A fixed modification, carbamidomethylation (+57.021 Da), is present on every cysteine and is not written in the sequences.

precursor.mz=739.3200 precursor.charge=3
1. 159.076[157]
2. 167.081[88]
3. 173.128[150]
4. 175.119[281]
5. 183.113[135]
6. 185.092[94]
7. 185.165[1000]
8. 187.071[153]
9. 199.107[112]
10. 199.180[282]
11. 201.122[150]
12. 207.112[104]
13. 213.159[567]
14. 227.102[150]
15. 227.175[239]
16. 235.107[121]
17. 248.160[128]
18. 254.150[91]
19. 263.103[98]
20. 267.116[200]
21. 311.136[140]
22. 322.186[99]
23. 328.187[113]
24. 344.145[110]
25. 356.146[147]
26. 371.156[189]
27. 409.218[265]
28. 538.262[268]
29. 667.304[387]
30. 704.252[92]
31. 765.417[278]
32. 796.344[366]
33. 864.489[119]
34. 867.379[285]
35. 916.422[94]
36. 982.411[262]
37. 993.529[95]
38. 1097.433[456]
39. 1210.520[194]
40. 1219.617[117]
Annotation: y1 at 175.119, y2 at 322.186, y3 at 409.218, y4 at 538.262, y5 at 667.304, y6 at 796.344, y7 at 867.379, y8 at 982.411, y9 at 1097.433, y10 at 1210.520, b2 at 213.159, b3 at 328.187, a2 at 185.165, internal DA-CO at 159.076, internal DA at 187.071, internal SF-CO at 207.112, internal SF at 235.107, internal DF at 263.103, internal LDD at 344.145
Proposed sequence: VIDFDEN(+0.98)TALDDAEEESFR (0.95)
Chemical formula: C94H138N22O40
Theoretical neutral mass: 2214.9441 Da
Bonds covered: 12 of 18
Protein: Reticulocalbin-2 (RCN2, Q14257)
Stretches of unproven order: V1-I2, F4-A9

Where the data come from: Taxonomy: Homo sapiens. Conditions of this sample: material: cultured cells; fraction: HILIC fraction 13. Peptides were produced with trypsin as the protease. Fragmentation | HCD.